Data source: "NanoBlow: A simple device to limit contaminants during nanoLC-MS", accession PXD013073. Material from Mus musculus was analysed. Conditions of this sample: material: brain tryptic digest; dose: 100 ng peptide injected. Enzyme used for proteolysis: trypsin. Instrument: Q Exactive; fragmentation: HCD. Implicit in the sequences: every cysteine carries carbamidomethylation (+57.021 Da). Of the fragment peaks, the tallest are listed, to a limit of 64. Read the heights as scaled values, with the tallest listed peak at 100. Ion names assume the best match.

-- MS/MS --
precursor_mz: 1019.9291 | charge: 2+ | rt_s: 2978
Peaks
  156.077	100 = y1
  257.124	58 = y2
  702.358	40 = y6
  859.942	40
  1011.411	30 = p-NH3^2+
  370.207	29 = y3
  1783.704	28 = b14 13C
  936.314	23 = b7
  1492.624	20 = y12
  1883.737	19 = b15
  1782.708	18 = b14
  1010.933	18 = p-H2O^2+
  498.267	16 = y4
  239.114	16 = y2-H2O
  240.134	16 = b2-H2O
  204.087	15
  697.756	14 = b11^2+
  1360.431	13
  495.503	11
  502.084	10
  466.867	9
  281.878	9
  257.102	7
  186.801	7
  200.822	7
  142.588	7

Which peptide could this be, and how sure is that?
KECENCDCLQGFQLTH
P(correct): 99%

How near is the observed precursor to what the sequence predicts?
The calculated m/z is 1019.9244, so the error is +4.6 ppm.

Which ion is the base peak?
m/z 156.077 corresponds to y1, i.e. the last residue (H), charge 1+.